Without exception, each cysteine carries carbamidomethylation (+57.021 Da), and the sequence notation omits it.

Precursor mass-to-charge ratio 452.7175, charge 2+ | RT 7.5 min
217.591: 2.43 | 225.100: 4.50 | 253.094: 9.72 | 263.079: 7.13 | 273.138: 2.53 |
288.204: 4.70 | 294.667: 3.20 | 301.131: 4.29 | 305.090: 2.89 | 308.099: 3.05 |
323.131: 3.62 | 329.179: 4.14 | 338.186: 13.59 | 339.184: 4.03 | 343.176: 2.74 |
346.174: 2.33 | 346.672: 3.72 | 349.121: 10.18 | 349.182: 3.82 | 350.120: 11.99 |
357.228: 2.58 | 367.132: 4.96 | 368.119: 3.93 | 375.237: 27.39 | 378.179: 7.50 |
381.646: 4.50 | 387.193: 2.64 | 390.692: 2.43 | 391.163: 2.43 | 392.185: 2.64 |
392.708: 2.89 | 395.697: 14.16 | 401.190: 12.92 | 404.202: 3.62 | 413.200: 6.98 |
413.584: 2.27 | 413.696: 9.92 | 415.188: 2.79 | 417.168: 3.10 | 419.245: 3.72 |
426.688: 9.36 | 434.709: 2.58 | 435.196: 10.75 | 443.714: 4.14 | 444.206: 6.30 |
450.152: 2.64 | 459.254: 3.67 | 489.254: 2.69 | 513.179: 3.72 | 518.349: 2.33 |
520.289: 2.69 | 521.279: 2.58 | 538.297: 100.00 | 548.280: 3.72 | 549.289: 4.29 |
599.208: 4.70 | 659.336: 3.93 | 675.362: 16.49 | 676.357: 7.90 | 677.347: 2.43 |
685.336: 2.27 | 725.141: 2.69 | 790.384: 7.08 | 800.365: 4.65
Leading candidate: NDHYSIR
Confidence: very high, 99%
Molecular formula: C38H57N13O13 | Monoisotopic mass: 903.4199 Da | Precursor mass error: +0.6 ppm | Intensity explained: 56% | Cleavages seen: 5 of 6 | Observed mass: 903.420 Da | Order taken from the database: I6-R7
Fragment matches:
225.100 → internal-DH-28
253.094 → internal-DH
273.138 → internal-HY-28
288.204 → y2
301.131 → internal-HY
329.179 → y5-18(2+)
338.186 → y5(2+)
349.121 → b3-18
357.228 → y3-18
367.132 → b3
375.237 → y3
395.697 → y6(2+)
443.714 → precursor-18(2+)
444.206 → precursor-17(2+)
513.179 → b4-17
520.289 → y4-18
521.279 → y4-17
538.297 → y4
675.362 → y5
790.384 → y6

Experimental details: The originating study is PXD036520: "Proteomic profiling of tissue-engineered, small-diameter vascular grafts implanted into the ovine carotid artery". The specimen is from Ovis aries. Protein digestion was performed with trypsin. Measured on timsTOF Pro.